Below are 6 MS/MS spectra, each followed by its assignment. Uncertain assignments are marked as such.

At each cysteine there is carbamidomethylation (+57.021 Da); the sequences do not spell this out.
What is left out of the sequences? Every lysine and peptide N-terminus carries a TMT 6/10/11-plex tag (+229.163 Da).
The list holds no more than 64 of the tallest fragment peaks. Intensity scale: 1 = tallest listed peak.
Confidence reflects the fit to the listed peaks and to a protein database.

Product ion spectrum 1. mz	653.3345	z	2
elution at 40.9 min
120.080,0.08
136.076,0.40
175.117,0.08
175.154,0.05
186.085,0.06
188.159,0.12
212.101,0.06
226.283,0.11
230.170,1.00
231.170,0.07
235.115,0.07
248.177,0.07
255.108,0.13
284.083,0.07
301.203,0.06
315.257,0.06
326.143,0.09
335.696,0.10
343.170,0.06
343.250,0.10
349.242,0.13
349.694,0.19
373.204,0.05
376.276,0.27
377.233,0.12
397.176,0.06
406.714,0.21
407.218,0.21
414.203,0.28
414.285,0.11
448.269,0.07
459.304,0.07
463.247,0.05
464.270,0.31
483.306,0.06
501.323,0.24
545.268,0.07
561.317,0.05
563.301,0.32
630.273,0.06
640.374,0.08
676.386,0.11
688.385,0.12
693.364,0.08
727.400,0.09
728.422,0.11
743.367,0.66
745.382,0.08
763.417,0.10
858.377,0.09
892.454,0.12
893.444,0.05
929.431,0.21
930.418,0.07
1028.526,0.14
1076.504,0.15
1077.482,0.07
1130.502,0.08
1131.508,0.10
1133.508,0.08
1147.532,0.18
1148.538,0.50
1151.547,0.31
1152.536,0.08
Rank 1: FADLSEAAN(-17.03)R, favoured, 75%; else another sequence or form, outside chance, 25%
Annotation:
cleaved tag 230.170
y7+ 743.367
b3+ 563.301
y4+ 414.203
y9+ 929.431
y2-NH3+ 255.108
a1+ 349.242
b6+ 892.454
b1+ 377.233
b4+ 676.386
b5+ 763.417
y8+ 858.377
y3-NH3+ 326.143
y1+ 175.117
immonium F 120.080
b2+ 448.269
y4-NH3+ 397.176
y6+ 630.273
y3+ 343.170

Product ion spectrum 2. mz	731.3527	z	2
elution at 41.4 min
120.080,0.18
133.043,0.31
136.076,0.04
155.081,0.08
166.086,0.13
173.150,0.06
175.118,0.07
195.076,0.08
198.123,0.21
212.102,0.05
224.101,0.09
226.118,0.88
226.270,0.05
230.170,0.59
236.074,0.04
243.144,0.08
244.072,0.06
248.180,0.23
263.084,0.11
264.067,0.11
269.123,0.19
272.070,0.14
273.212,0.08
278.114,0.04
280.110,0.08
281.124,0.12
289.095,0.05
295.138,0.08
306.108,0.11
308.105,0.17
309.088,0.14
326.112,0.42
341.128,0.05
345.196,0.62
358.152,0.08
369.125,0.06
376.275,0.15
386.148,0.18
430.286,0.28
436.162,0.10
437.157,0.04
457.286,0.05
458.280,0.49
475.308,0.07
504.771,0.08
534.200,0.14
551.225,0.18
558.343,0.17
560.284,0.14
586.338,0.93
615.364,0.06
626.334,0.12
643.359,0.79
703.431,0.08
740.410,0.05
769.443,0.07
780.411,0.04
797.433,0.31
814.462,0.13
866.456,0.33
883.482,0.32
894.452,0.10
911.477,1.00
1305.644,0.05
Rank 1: DIQGPGNPQCF, secure, 99%
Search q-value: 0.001 | From protein: Elongator complex protein 1 (ELP1, O95163)
Annotation:
b7+ 911.477
b3+ 586.338
internal PQ 226.118
b4+ 643.359
b1+ 345.196
cleaved tag 230.170
b2+ 458.280
y2+ 326.112
a7+ 883.482
b6+ 797.433
immonium C(cam) 133.043
a2+ 430.286
internal PQ-CO 198.123
internal PGN 269.123
y4+ 551.225
immonium F 120.080
internal PQC 386.148
y2-H2O+ 308.105
a3+ 558.343
y4-NH3+ 534.200
y1+ 166.086
b4-NH3+ 626.334
y3-H2O+ 436.162
b7-NH3+ 894.452
internal GP 155.081
a6+ 769.443
a4+ 615.364
b5+ 740.410
internal NP 212.102
internal QC 289.095
b6-NH3+ 780.411

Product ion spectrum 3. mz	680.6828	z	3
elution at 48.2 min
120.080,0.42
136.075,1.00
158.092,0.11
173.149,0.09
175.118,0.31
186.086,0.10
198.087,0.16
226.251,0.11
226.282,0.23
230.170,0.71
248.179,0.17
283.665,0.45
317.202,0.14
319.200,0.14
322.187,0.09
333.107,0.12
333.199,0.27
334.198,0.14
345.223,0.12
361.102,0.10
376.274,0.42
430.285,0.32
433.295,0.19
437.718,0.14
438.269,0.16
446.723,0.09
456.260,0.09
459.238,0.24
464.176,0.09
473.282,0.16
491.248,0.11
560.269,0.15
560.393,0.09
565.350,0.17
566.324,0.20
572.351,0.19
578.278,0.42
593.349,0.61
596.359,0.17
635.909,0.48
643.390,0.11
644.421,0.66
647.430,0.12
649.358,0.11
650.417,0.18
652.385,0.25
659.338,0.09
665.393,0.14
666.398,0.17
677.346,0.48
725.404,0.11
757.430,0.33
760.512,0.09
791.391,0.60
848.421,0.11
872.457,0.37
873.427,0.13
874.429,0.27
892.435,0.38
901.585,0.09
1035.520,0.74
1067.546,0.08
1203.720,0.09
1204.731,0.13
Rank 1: CTSVNTIYDNAVQGLR, secure, 99%
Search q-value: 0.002 | From protein: Leucine-rich repeat-containing protein 59 (LRRC59, Q96AG4)
Annotation:
immonium Y 136.075
y9+ 1035.520
cleaved tag 230.170
b5+ 791.391
b4+ 677.346
b3+ 578.278
b6+ 892.435
y8+ 872.457
y7+ 757.430
y1+ 175.118
b6-H2O+ 874.429
y5+ 572.351
y4+ 473.282
b3-H2O+ 560.269
y3+ 345.223
b2+ 491.248
y1-NH3+ 158.092
y6+ 643.390
a4+ 649.358
y4-NH3+ 456.260
b4-H2O+ 659.338
internal YDNA 464.176

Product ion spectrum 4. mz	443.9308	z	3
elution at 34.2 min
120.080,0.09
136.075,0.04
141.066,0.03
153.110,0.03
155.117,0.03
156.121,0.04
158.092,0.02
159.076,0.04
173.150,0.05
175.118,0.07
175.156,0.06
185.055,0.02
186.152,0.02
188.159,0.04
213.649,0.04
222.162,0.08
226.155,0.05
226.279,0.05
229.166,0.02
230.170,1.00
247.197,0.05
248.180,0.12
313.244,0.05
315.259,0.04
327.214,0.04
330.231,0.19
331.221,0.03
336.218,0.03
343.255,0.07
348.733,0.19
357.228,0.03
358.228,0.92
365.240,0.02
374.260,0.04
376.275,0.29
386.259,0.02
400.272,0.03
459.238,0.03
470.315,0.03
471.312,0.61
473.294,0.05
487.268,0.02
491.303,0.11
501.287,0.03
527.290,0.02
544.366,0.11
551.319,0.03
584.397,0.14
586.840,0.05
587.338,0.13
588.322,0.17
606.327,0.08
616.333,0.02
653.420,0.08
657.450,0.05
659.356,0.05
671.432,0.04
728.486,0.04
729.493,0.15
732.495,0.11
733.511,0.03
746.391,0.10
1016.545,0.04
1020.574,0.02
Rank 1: QILSAD(-18.01)DK, favoured, 70%; else QILSADD(-18.01)K, outside chance, 10%; else another sequence or form, outside chance, 20%
From protein: Serine-threonine kinase receptor-associated protein (STRAP, Q9Y3F4)
Annotation for the leading candidate:
cleaved tag 230.170
b1+ 358.228
b2+ 471.312
y1+ 376.275
a1+ 330.231
y3+ 588.322
b3+ 584.397
y2+ 491.303
y5+ 746.391
b4-H2O+ 653.420
y2-H2O+ 473.294
y4+ 659.356
b4+ 671.432
internal SA 159.076
internal SA-H2O 141.066

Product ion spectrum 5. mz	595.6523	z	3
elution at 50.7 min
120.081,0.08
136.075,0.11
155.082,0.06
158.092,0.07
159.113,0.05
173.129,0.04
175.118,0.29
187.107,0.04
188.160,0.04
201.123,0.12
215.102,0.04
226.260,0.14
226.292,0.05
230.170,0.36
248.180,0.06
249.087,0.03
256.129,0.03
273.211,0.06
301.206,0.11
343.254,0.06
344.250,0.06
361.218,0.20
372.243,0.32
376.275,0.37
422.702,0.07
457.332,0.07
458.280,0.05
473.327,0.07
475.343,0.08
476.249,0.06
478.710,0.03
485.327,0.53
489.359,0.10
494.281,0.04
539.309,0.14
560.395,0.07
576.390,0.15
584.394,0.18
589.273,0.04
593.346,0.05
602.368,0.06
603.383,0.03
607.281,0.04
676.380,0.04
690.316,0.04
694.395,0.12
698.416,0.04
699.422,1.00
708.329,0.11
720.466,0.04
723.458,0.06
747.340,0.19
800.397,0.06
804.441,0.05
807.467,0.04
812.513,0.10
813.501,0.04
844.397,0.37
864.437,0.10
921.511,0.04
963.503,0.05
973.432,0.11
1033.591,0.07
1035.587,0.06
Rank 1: AALVDLEPGT(-18.01)MDSVR, favoured, 65%; else another sequence or form, outside chance, 35%
Annotation:
b5+ 699.422
b3+ 485.327
y8+ 844.397
cleaved tag 230.170
b2+ 372.243
y1+ 175.118
y3+ 361.218
y7+ 747.340
b4+ 584.394
b1+ 301.206
y9+ 973.432
b6+ 812.513
y1-NH3+ 158.092
y8++ 422.702
a3+ 457.332
y4+ 476.249
a1+ 273.211
internal PG 155.082
a2+ 344.250
internal SV-CO 159.113
internal SV 187.107
internal VD 215.102
y5+ 607.281
y5-H2O+ 589.273
y6+ 690.316
y9-NH3++ 478.710

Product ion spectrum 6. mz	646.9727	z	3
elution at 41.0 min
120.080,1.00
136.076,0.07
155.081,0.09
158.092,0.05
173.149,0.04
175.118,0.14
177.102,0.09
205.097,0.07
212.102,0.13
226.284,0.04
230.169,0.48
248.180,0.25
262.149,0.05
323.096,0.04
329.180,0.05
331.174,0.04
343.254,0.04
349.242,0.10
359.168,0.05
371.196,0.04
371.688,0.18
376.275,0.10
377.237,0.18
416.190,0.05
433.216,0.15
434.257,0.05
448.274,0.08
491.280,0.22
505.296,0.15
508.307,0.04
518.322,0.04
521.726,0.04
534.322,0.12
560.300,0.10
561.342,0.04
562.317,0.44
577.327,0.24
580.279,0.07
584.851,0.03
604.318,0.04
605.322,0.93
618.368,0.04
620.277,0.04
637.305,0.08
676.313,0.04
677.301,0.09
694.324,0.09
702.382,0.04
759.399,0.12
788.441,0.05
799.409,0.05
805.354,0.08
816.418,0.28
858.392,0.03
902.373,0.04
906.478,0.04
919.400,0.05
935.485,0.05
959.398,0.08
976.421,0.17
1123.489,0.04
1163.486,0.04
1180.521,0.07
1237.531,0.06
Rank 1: FGGNPGGFGN(-17.03)QGGFGNSR, uncertain, 40%; else FGGNPGGFGNQ(-17.03)GGFGNSR, outside chance, 30%; else another sequence or form, outside chance, 30%
Annotation for the leading candidate:
immonium F 120.080
b4+ 605.322
cleaved tag 230.169
b7+ 816.418
a4+ 577.327
b3+ 491.280
b1+ 377.237
y10+ 976.421
y4+ 433.216
y1+ 175.118
internal NP 212.102
b6+ 759.399
a1+ 349.242
internal PG 155.081
y7+ 694.324
y7-NH3+ 677.301
internal GF-CO 177.102
y8-NH3+ 805.354
y6+ 637.305
y10-NH3+ 959.398
y5+ 580.279
y12+ 1180.521
internal GF 205.097
y13+ 1237.531
y3-NH3+ 359.168
y2+ 262.149
y4-NH3+ 416.190
y1-NH3+ 158.092
y9+ 919.400
b2+ 434.257
y6-NH3+ 620.277
y7-H2O+ 676.313
b5+ 702.382
y9-NH3+ 902.373
y11+ 1123.489
y12-NH3+ 1163.486

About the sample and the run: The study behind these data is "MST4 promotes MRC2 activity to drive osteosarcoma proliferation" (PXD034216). The specimen is from Homo sapiens. Experimental condition: strain: SaOS-2; material: osteosarcoma cells; tmt mix: MST4 overexpression and empty vector control, three replicates each. Digested with trypsin. Acquired on Orbitrap Fusion with HCD.